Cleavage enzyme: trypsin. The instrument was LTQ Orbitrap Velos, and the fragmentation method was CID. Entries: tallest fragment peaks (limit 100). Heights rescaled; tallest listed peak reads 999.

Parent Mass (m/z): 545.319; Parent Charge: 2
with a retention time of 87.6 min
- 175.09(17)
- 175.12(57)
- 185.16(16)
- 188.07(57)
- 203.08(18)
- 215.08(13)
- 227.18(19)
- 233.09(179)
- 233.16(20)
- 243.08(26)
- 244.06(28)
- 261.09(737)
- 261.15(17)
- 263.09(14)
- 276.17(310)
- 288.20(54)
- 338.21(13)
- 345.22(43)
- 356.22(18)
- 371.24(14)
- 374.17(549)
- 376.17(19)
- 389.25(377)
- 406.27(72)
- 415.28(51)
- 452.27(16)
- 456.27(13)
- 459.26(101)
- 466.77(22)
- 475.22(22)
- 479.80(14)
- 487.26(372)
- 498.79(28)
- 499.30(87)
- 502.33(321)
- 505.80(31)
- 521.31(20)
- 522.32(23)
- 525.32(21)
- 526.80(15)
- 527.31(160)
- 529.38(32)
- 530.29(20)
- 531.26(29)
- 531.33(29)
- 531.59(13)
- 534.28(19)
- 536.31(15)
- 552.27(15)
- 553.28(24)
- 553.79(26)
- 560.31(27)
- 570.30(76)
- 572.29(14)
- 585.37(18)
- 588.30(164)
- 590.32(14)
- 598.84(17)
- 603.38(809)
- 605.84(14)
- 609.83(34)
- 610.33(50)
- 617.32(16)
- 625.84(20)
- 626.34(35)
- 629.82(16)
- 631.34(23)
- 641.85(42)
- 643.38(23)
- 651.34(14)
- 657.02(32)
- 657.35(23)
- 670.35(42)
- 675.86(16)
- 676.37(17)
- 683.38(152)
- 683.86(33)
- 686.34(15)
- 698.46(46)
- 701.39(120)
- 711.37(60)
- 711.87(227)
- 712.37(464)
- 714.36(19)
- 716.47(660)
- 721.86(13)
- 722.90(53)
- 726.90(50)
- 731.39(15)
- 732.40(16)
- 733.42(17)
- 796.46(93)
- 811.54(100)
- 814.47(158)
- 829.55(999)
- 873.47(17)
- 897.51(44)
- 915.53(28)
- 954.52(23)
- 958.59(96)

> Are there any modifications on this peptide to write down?
Modified: yes (deamidation on Q2).

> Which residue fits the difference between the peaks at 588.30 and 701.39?
Between the peaks lies a gap of 113.09, matching leucine or isoleucine (L/I), for which the residue mass is 113.08.

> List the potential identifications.
MQ[Deamidated]ILTILTR (prob. 98%)

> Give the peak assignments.
175.12 [y(1)+], 276.17 [y(2)+], 389.25 [y(3)+], 502.33 [y(4)+], 603.38 [y(5)+], 716.47 [y(6)+], 829.55 [y(7)+], 415.28 [y(7)++], 958.59 [y(8)+], 479.80 [y(8)++], 261.09 [b(2)+], 374.17 [b(3)+], 487.26 [b(4)+], 588.30 [b(5)+], 701.39 [b(6)+], 814.47 [b(7)+], 915.53 [b(8)+], 371.24 [y(3)-H2O+], 585.37 [y(5)-H2O+], 698.46 [y(6)-H2O+], 811.54 [y(7)-H2O+], 406.27 [y(7)-H2O++], 243.08 [b(2)-H2O+], 244.06 [b(2)-NH3+], 570.30 [b(5)-H2O+], 683.38 [b(6)-H2O+], 796.46 [b(7)-H2O+], 897.51 [b(8)-H2O+], 233.09 [a(2)+], 459.26 [a(4)+], 560.31 [a(5)+], 536.31 [parent-H2O++], 227.18 [int. IL], 356.22 [int. Q[Deamidated]IL]

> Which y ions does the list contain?
y1, y2, y3, y4, y5, y6, y7 and y8.

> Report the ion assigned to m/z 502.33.
That's y(4)+ at m/z 502.33, in other words the last 4 residues (ILTR), charge 1+.